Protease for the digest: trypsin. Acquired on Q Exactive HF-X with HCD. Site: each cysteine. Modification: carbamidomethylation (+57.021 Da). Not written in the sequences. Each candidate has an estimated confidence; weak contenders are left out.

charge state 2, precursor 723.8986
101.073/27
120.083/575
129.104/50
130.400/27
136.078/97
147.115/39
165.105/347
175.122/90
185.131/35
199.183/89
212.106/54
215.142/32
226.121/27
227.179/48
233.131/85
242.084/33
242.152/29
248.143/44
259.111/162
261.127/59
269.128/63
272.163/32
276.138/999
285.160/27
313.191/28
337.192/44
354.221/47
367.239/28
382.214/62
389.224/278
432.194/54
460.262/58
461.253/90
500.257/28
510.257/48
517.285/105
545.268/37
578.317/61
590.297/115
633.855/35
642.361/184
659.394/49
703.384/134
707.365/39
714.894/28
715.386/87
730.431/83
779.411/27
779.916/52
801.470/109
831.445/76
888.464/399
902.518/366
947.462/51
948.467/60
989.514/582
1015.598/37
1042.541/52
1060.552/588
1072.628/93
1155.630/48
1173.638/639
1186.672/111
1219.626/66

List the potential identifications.
YPNGITAANGLTVR
Estimated confidence: almost certain

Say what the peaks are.
y1 175.12
y6 659.39
y7 730.43
y8 801.47
y9 902.52
y10 1015.60
y11 1072.63
y12 1186.67
y13++ 642.36
b2 261.13
b4 432.19
y13-NH3++ 633.86
a2 233.13
precursor-H2O++ 714.89
precursor-NH3++ 715.39
imm. Y 136.08

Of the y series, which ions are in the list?
y1, y6, y7, y8, y9, y10, y11, y12 and y13.

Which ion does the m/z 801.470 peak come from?
m/z 801.470 = y8; the last 8 residues (AANGLTVR), charge 1+.

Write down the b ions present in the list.
b2 and b4.

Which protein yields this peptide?
Cell division ATP-binding protein FtsE (ftsE, A0A2R7ZY26, Carnobacterium divergens), residues 11 to 24; it is shared, with other genes numbering 1.